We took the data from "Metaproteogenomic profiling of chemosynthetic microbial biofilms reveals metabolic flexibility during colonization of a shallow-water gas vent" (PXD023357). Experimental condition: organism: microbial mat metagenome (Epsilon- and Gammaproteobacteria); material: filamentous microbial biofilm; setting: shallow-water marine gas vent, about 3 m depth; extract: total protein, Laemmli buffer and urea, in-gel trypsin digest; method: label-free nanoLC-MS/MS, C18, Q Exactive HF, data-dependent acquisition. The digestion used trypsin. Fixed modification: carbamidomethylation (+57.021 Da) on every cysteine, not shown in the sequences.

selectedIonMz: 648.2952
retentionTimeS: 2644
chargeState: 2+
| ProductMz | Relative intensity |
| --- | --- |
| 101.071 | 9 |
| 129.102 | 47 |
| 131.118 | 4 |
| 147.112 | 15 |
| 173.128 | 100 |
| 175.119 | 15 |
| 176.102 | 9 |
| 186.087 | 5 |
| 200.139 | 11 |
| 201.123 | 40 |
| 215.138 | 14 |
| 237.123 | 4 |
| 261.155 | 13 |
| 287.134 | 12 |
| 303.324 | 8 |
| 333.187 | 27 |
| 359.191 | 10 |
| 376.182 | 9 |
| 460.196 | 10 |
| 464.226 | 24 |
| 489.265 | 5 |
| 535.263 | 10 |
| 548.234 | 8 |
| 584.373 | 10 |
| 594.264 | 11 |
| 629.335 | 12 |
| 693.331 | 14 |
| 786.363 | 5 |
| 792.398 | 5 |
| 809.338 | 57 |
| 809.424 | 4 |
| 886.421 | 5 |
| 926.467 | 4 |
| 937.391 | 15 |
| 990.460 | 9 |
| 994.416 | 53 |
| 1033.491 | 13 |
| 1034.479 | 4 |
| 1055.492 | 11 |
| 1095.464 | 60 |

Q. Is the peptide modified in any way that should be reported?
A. The answer is no.

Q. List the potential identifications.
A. SITGQCNAMGTR, 0.99

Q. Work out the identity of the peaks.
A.
- 101.071: Q immonium
- 173.128: a2
- 175.119: y1
- 186.087: internal GQ
- 201.123: b2
- 215.138: internal IT
- 287.134: internal TGQ
- 333.187: y3
- 359.191: b4
- 460.196: y8-H2O^2
- 464.226: y4
- 535.263: y5
- 548.234: y10^2
- 809.338: y7
- 937.391: y8
- 994.416: y9
- 1095.464: y10

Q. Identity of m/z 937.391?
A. Identity of m/z 937.391: y8 - the last 8 residues (QCNAMGTR), charge 1+.

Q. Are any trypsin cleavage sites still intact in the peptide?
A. None.

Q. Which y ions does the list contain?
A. y1, y3, y4, y5, y7, y8, y9 and y10.

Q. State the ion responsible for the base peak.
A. m/z: 173.128 | Ion: a2 | Description: the first 2 residues (SI), charge 1+, minus CO